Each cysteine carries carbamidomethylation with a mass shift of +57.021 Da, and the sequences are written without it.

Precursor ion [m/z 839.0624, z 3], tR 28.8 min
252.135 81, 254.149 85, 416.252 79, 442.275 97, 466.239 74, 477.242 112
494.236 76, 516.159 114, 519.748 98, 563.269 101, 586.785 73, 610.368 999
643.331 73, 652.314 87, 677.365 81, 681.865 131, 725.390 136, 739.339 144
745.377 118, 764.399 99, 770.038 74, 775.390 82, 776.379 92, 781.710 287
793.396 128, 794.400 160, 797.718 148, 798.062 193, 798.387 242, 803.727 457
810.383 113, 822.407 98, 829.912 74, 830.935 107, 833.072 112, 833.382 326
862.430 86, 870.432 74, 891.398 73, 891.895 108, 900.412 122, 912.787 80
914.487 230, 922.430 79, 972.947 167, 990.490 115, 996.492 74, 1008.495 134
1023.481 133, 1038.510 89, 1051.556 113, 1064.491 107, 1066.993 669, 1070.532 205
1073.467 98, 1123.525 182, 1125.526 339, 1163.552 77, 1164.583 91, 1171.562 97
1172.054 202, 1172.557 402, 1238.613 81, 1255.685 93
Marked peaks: 252.135: b3-H2O+; 477.242: y4+; 739.339: y6+; 781.710: y20+++; 810.383: y7+; 833.072: parent-H2O+++; 833.382: parent-NH3+++; 922.430: y15++; 972.947: y16++; 996.492: y9+; 1023.481: y17++; 1066.993: y18++; 1123.525: y19++; 1163.552: y20-NH3++; 1172.054: y20++; 1172.557: y20++ 13C
Top candidate: ATPISTTENDRFWSVAFDSTNR 90%
Error: -4.8 ppm
Backbone bonds with an ion: 10 of 21
Protein: Conserved domain protein (MXAN_5024, Q1D2E4)
Location: 400-421
Measured neutral mass: 2514.165 Da
Residues whose order the peaks leave open: A1-T2, E8-W13, S14-V15, F17-D18, S19-R22

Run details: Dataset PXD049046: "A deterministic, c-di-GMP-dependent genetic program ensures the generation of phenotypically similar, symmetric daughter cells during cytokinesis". Derived from Myxococcus xanthus. The sample: material: cells; treatment: biotin 100 µM and cephalexin 35 µg/ml; time: 4 h; medium: 1% CTT liquid medium; extract: streptavidin enrichment of biotinylated proteins, on-bead tryptic digest. The proteins underwent trypsin digestion. These are HCD spectra acquired on Orbitrap Exploris 480.